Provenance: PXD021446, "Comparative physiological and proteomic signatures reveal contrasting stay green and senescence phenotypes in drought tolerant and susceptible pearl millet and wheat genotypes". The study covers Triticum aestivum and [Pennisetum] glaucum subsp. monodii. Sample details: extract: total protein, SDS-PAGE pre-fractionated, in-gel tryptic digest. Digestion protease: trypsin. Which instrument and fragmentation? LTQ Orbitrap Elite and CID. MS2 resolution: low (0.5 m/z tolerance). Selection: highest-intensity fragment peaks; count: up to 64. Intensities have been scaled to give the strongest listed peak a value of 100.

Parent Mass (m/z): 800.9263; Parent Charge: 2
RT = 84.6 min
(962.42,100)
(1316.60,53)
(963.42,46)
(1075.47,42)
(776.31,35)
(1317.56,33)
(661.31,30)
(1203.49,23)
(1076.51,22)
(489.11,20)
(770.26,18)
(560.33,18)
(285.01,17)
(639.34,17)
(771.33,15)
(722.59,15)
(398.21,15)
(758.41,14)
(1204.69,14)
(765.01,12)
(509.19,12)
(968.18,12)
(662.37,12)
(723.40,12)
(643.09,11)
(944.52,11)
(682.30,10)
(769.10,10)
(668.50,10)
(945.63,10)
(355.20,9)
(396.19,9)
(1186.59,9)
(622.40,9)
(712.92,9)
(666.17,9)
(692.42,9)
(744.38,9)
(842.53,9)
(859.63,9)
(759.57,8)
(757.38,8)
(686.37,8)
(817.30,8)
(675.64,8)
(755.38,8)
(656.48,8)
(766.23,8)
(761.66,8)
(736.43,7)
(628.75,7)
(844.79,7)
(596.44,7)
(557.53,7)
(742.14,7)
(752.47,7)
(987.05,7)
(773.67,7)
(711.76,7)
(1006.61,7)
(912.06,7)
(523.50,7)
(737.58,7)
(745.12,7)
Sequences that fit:
1. VVKAQIWDTAGQER [very strong, 99%]
PTMs: none | Formula: C70H113N21O22 | Matched intensity: 45% | Backbone bonds with an ion: 7 of 13 | Neutral mass: 1599.838 Da
Peak annotations:
398.21  b4
489.11  y4
509.19  b5-NH3
560.33  y5
622.40  b6-NH3
628.75  y11-H2O^2
639.34  b6
661.31  y6
662.37  y6 13C
776.31  y7
962.42  y8
963.42  y8 13C
1075.47  y9
1076.51  y9 13C
1203.49  y10
1204.69  y10 13C